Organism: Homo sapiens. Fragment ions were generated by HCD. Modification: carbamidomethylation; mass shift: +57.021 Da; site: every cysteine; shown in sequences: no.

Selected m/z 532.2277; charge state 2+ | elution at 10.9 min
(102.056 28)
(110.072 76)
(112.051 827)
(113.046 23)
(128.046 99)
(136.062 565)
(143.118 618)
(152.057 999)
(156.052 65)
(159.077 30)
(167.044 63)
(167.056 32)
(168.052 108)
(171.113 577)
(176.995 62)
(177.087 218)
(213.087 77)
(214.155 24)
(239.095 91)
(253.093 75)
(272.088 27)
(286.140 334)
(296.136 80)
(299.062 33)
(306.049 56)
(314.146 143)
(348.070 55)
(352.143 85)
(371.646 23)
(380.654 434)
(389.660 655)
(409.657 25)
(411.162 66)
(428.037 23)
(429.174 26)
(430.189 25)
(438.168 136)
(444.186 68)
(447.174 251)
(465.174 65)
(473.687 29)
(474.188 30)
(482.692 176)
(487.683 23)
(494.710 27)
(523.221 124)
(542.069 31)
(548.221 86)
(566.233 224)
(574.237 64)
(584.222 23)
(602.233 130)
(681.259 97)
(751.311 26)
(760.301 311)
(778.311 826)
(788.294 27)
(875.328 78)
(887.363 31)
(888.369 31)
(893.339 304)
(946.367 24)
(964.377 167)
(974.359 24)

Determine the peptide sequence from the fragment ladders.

Precursor (2+) at m/z 532.2277: neutral mass 1062.441 Da.

y ladder, starting at 19.018 for water plus a proton, read from the C-terminus:
y2 177.087: +158.069 = a gap that may be A + S, or G + T (this step gives no order)
y3 314.146: +137.059 = H
y4 429.174: +115.028 = D
y5 566.233: +137.059 = H
y6 681.259: +115.026 = D
y7 778.311: +97.052 = P
y8 893.339: +115.028 = D
y9 964.377: +71.038 = A
From the last y ion to the intact peptide (MH+): 99.07 = V

b ladder from the N-terminus, baseline proton = 1.007:
b2 171.113: +170.106 = a gap that may be A + V, or G + L/I (this step gives no order)
b3 286.140: +115.027 = D
b 887.363: +601.223 = an unresolved gap
The gap from the last b ion to the whole peptide (MH+, less water) is 158.07, which corresponds to a gap that may be A + S, or G + T (this step gives no order)

Together the steps give VADPDHDH[158.069 Da], with each open stretch written as its mass.

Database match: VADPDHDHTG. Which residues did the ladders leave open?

TG accounts for the 158.069 gap (calc. 158.069).
The whole peptide comes to 1062.437 Da, against 1062.441 measured.

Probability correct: 0.99
Fragment matches: 778.31 [y7], 389.66 [y7^2], 143.12 [a2], 171.11 [b2], 380.65 [y7-H2O^2], 286.14 [b3], 760.30 [y7-H2O], 893.34 [y8], 447.17 [y8^2], 566.23 [y5], 177.09 [y2], 482.69 [y9^2], 964.38 [y9], 314.15 [y3], 438.17 [y8-H2O^2], 602.23 [internal PDHDH], 523.22 [precursor-H2O^2], 681.26 [y6], 548.22 [y5-H2O], 296.14 [y3-H2O], 875.33 [y8-H2O], 213.09 [internal DP], 110.07 [imm. H], 253.09 [internal DH], 444.19 [b8^2], 411.16 [y4-H2O], 465.17 [internal DPDH], 888.37 [b8 isotope], 887.36 [b8], 159.08 [y2-H2O], 474.19 [y9-H2O^2 isotope], 473.69 [y9-H2O^2], 494.71 [b9^2], 429.17 [y4], 946.37 [y9-H2O]